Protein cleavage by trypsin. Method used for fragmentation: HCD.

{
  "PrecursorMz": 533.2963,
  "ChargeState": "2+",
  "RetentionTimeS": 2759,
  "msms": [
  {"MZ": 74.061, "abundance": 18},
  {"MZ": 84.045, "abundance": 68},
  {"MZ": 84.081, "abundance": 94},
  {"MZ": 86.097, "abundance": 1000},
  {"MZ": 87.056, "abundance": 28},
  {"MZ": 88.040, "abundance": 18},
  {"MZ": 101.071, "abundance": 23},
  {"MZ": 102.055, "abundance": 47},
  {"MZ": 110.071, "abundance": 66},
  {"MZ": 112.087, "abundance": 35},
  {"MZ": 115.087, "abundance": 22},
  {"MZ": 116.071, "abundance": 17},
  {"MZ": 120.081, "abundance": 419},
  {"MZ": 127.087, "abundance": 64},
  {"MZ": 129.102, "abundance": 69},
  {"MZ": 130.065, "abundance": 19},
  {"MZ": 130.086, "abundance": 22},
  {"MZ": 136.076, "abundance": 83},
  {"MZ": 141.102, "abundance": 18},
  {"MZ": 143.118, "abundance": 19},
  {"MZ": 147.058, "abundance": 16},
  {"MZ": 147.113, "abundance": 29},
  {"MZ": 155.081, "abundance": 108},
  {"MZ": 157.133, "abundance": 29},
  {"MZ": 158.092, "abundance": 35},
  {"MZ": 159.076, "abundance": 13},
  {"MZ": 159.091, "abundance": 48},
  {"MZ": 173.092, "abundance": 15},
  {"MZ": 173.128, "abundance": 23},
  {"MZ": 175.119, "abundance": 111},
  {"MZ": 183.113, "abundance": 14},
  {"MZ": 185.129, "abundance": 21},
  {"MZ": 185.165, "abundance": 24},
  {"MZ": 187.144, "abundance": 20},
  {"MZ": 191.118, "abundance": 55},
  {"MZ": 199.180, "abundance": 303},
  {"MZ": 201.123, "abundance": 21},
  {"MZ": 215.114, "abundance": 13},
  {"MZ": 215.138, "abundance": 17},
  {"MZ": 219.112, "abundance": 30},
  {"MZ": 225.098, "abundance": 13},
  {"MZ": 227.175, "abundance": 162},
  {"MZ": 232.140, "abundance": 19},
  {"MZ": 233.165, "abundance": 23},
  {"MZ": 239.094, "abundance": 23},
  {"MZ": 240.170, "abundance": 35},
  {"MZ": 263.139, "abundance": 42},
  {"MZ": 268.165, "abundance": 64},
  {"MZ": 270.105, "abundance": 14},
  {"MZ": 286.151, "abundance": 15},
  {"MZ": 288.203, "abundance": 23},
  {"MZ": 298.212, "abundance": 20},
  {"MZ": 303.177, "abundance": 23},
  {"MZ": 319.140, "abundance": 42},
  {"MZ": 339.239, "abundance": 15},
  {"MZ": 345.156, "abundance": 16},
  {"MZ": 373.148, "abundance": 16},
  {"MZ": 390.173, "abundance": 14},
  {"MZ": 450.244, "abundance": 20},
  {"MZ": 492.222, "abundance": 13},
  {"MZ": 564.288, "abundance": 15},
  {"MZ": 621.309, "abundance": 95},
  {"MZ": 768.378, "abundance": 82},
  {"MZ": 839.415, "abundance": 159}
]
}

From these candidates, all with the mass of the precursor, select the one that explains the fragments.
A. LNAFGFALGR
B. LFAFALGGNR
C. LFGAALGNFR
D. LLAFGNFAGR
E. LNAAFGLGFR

Chosen: D (LLAFGNFAGR). Matched fragment ions of the b and y series: 2 for A, 1 for B, 1 for C, 10 for D and 1 for E.

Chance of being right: 99%
Annotated peaks: Imm-L/I at 86.097 | Imm-N at 87.056 | Imm-R-NH3 at 112.087 | Imm-F at 120.081 | internal LA-CO at 157.133 | y1-NH3 at 158.092 | y1 at 175.119 | internal LA at 185.129 | internal AF-CO at 191.118 | a2 at 199.180 | y2-NH3 at 215.114 | internal AF at 219.112 | b2 at 227.175 | y2 at 232.140 | y3-NH3 at 286.151 | b3 at 298.212 | y3 at 303.177 | internal FGN at 319.140 | y4 at 450.244 | y5 at 564.288 | y6 at 621.309 | y7 at 768.378 | y8 at 839.415